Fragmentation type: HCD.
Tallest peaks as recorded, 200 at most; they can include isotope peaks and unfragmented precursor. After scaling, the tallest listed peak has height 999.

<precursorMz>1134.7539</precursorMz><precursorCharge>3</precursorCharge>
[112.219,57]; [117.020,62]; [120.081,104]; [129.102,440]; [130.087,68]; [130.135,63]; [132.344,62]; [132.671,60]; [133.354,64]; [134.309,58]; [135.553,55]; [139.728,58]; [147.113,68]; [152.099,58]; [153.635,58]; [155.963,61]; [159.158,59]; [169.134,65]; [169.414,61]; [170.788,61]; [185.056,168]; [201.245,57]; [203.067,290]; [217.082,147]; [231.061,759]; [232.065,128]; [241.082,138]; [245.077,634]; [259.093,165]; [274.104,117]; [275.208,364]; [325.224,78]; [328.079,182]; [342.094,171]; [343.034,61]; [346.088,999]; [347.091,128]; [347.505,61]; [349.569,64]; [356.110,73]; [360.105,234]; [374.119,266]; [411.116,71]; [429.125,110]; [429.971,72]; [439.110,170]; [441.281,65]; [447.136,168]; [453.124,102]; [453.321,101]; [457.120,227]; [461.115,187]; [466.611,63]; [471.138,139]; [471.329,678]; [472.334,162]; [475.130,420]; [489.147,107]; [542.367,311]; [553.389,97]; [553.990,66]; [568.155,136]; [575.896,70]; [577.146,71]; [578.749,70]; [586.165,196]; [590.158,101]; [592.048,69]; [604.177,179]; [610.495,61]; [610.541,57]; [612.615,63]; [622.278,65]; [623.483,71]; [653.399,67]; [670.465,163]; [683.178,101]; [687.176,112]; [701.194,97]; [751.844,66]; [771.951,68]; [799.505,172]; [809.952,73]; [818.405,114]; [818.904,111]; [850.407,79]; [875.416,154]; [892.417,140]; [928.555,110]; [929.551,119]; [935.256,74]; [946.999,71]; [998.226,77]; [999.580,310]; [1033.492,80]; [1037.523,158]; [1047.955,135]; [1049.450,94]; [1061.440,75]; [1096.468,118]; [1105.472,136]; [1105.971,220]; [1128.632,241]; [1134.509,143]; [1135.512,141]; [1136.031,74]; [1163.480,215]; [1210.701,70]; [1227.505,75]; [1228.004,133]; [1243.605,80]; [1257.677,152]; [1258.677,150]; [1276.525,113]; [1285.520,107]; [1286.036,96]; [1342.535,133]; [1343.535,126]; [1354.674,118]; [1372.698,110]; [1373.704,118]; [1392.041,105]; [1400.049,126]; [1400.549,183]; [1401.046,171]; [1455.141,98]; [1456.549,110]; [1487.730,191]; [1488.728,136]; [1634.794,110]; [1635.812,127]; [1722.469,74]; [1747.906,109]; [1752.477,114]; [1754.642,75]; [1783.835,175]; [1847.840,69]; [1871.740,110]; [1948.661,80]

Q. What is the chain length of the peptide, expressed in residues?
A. Number of residues: 29.

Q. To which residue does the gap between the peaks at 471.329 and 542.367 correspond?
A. Spacing 71.038 -> alanine (A), residue mass 71.037.

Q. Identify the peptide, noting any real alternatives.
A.
1) DDDEEDDDEDDDDDDFDDEEAEEKAPVKK, probability 99%

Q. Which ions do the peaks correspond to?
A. 120.08 imm F | 129.10 y1-H2O | 130.09 y1-NH3 | 147.11 y1 | 203.07 a2 | 217.08 int DE-CO | 231.06 b2 | 232.07 b2 isotope | 241.08 int EE-H2O | 245.08 int DE | 259.09 int EE | 275.21 y2 | 325.22 int PVK | 328.08 b3-H2O | 342.09 int DDE-H2O | 346.09 b3 | 347.09 b3 isotope | 356.11 int DEE-H2O | 360.11 int DDE | 374.12 int DEE | 447.14 a4 | 453.32 y4-H2O | 457.12 b4-H2O | 461.12 int DDDD | 471.33 y4 | 472.33 y4 isotope | 475.13 b4 | 489.15 int DDEE | 542.37 y5 | 586.17 b5-H2O | 604.18 b5 | 670.47 y6 | 701.19 b6-H2O | 799.51 y7 | 875.42 y15²⁺ | 928.56 y8 | 929.55 y8 isotope | 999.58 y9 | 1047.96 y18²⁺ | 1096.47 y19-H2O²⁺ | 1105.47 y19²⁺ | 1105.97 y19²⁺ isotope | 1128.63 y10 | 1227.51 y21²⁺ | 1228.00 y21²⁺ isotope | 1257.68 y11 | 1258.68 y11 isotope | 1276.53 y22-NH3²⁺ | 1342.54 y23²⁺ | 1354.67 y12-H2O | 1372.70 y12 | 1373.70 y12 isotope | 1400.05 y24²⁺ | 1400.55 y24²⁺ isotope | 1401.05 y24²⁺ 2nd isotope | 1487.73 y13 | 1488.73 y13 isotope | 1634.79 y14 | 1847.84 y16-NH3

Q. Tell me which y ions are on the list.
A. y1, y2, y4, y5, y6, y7, y8, y9, y10, y11, y12, y13, y14, y15, y18, y19, y21, y23 and y24.